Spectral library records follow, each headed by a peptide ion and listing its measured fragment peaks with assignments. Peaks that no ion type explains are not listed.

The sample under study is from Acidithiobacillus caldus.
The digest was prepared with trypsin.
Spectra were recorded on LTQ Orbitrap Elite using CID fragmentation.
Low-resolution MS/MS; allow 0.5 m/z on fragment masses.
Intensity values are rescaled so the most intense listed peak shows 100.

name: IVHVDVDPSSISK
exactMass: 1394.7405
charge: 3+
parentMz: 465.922
m/z  Abundance  annotation
309.7  58  y6 2+
367.1  18  y7 2+
389.7  100  b7 2+
438.2  11  b8 2+
521.4  5  y5
600.3  12  y6-H2O
618.3  48  y6
619.4  9  y6 isotope
642.0  14  y12 2+
663.4  10  b6
778.4  24  b7
779.5  4  b7 isotope
END
Match confidence: high

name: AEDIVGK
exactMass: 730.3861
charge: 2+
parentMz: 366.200
m/z  Abundance  annotation
147.1  6  y1
173.1  21  a2
201.1  34  b2
204.2  11  y2
303.3  10  y3
316.2  7  b3
357.1  98  parent-H2O 2+
401.3  6  a4
416.4  7  y4
429.3  5  b4
528.4  8  b5
531.4  100  y5
532.4  4  y5 isotope
660.5  5  y6
END
Match confidence: fairly high

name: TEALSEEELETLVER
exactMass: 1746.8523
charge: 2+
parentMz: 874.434
m/z  Abundance  annotation
302.2  30  b3
304.1  30  y2
385.1  16  y3-H2O
387.2  15  a4
403.2  71  y3
415.4  31  b4
516.3  53  y4
517.3  16  y4 isotope
613.3  21  b6-H2O
617.4  98  y5
618.4  27  y5 isotope
728.4  28  y6-H2O
742.3  17  b7-H2O
746.4  99  y6
747.4  28  y6 isotope
759.5  34  y13 2+
859.5  73  y7
860.5  27  y7 isotope
984.4  30  b9-H2O
988.5  59  y8
989.5  24  y8 isotope
1002.4  33  b9
1003.4  14  b9 isotope
1099.6  15  y9-H2O
1113.4  30  b10-H2O
1117.6  74  y9
1118.6  53  y9 isotope
1131.5  40  b10
1132.7  16  b10 isotope
1214.5  13  b11-H2O
1232.6  14  b11
1246.6  56  y10
1247.6  18  y10 isotope
1327.6  34  b12-H2O
1328.6  14  b12-H2O isotope
1333.7  100  y11
1334.6  40  y11 isotope
1345.7  16  b12
1444.6  28  b13
1445.7  16  b13 isotope
1446.7  17  y12
END
Match confidence: high